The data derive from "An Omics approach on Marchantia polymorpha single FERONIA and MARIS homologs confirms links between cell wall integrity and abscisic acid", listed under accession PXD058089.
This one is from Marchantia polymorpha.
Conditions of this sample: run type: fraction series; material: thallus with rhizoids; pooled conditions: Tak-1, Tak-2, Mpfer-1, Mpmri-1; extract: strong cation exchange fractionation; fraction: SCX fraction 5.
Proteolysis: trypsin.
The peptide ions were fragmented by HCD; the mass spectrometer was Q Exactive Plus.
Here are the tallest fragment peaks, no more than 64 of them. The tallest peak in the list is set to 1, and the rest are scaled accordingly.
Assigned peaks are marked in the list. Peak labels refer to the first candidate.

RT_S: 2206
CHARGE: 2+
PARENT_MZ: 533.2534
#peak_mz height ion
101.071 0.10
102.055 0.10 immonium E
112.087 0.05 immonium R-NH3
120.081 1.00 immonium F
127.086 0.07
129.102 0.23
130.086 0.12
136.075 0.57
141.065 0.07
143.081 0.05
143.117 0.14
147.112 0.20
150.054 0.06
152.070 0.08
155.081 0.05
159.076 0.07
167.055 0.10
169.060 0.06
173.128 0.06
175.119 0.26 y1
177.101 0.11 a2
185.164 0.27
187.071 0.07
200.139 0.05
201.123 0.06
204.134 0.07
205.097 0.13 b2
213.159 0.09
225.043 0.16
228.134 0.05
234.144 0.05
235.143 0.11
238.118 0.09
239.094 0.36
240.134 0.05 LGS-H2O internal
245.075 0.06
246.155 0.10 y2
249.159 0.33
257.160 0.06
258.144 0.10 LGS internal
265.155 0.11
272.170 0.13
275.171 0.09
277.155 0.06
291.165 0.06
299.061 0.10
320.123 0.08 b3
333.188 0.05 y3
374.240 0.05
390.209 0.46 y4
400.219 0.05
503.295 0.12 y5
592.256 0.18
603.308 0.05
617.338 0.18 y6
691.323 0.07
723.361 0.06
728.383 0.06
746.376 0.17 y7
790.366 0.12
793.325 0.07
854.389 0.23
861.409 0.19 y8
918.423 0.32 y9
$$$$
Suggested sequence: FGDENLGSAR (firm)
Modifications: none; Molecular formula: C44H68N14O17; Precursor mass error: +3.3 ppm; Cleavages seen: 9 of 9; Measured neutral mass: 1064.492 Da; Stretches of unproven order: none